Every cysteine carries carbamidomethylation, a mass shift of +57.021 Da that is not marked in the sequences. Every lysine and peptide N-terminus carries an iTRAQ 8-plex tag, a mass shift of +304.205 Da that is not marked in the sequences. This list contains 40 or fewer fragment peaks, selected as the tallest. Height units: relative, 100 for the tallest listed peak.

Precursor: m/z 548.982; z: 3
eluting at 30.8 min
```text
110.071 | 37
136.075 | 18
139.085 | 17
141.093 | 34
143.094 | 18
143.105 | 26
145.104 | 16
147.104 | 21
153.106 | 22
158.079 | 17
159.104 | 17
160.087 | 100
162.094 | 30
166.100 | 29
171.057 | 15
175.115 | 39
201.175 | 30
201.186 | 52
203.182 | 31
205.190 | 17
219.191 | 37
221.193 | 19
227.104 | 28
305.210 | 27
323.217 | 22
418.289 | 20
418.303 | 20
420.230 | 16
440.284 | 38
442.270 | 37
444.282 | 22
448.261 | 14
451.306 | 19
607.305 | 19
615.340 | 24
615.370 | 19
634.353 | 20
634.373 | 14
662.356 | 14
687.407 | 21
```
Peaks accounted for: {"y5": 615.340, "b3": 687.407, "b5++": 442.270}
Best match: RPEVPFPEITR [0.90]
Modified residues: only the fixed ones; Bond coverage: 3 of 10; Organism: Mus musculus

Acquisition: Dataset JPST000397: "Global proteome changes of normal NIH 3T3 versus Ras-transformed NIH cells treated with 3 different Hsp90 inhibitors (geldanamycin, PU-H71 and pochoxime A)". The sample is from Mus musculus. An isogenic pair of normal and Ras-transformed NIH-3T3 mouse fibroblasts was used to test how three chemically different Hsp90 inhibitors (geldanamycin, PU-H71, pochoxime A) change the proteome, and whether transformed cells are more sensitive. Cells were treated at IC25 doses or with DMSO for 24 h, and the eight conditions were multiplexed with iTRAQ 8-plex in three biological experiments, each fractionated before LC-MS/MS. Experimental condition: material: cultured fibroblast cells; time: 24 h treatment; medium: DMEM with 10% fetal bovine serum; mixed in run: normal NIH-3T3 and Ras-transformed NIH-3T3 cells treated with vehicle (DMSO), geldanamycin, PU-H71 or pochoxime A. The protease here was trypsin. The data come from TripleTOF 5600.